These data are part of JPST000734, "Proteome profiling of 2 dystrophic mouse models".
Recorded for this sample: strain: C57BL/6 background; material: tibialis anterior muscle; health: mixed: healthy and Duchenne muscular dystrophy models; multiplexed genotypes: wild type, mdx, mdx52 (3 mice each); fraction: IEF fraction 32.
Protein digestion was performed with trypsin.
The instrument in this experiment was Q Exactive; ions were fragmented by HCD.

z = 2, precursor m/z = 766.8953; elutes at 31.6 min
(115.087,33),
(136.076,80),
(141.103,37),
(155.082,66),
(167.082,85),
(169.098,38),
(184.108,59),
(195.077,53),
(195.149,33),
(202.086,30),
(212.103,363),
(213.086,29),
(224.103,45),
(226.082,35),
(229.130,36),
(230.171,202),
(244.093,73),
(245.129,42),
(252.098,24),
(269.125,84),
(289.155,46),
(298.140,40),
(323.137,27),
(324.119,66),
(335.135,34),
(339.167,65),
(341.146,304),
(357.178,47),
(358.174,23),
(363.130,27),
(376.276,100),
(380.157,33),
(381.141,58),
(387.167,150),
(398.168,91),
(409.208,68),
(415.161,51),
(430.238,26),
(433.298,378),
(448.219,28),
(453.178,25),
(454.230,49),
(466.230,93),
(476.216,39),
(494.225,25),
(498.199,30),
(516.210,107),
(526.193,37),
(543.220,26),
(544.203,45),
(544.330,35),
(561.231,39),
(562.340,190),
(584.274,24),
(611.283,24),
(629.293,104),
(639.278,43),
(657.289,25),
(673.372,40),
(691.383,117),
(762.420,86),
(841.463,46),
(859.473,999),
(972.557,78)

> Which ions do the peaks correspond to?
136.076 imm. Y; 141.103 PA-28 internal; 155.082 GP internal; 169.098 PA internal; 184.108 PN-28 internal; 212.103 PN internal; 226.082 NE-18 internal; 230.171 tag ion; 244.093 NE internal; 269.125 GPN internal; 298.140 PAE internal; 323.137 PNE-18 internal; 339.167 NEL-18 internal; 341.146 PNE internal; 357.178 NEL internal; 376.276 y1; 398.168 GPNE internal; 415.161 b4-17; 430.238 y6(2+); 433.298 y2; 454.230 PNEL internal; 543.220 b5-18; 544.203 b5-17; 544.330 y3-18; 561.231 b5; 562.340 y3; 657.289 b6-17; 673.372 y4-18; 691.383 y4; 762.420 y5; 841.463 y6-18; 859.473 y6; 972.557 y7

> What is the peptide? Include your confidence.
#1 YGPNELPAEEGK[TMT6plex] | 99%

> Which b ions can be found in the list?
b5.

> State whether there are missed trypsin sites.
No.

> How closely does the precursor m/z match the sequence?
m/z calculated: 766.8933. Resulting error: +2.6 ppm.

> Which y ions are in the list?
y1, y2, y3, y4, y5, y6 and y7.